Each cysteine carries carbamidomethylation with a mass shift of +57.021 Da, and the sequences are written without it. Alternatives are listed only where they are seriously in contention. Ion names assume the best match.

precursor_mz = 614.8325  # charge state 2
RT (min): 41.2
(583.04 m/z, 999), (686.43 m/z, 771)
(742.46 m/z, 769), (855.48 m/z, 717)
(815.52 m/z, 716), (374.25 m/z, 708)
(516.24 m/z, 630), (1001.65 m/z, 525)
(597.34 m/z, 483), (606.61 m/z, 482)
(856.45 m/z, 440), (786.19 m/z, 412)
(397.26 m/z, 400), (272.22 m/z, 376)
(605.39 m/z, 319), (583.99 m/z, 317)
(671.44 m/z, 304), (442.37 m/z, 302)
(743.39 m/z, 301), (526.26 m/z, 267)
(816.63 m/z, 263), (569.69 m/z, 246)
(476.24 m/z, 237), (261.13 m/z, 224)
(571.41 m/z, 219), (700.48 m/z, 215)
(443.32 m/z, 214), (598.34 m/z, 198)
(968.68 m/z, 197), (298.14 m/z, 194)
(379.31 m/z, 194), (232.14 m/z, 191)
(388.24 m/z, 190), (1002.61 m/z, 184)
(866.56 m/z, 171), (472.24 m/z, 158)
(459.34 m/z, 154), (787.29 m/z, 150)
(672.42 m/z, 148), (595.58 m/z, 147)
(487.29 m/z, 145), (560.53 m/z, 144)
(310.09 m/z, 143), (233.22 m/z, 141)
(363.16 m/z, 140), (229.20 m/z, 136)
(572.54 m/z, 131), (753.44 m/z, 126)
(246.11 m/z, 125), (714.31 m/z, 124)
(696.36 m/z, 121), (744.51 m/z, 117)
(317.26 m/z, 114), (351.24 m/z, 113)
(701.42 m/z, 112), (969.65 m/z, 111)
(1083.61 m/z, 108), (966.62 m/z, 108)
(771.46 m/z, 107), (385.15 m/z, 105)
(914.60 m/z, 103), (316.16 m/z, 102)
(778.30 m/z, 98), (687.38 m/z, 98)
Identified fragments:
y2 +GR	232.14
y3 +M	363.16
y4 +I	476.24
y5 +E	605.39
y6 +H	742.46
y7 +I	855.48
y8 +I	968.68
b2 +M(+15.99)L	261.13
b3 +I	374.25
b4 +I	487.29
b6 +HE	753.44
b7 +I	866.56
a4	459.34
y6 isotope	743.39
y7 isotope	856.45
y8 isotope	969.65
Putative peptide: M(+15.99)LIIHEIMGR (prob. 99%)
Modifications: oxidation on M1 | Elemental formula: C53H93N15O14S2 | Cleavages seen: 7 of 9 | Organism: Cutibacterium granulosum

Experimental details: Sample species: Cutibacterium granulosum DSM 20700. Peptides were produced with trypsin as the protease. The instrument in this experiment was Orbitrap Fusion Lumos; ions were fragmented by CID. Low-resolution MS/MS; allow 0.5 m/z on fragment masses.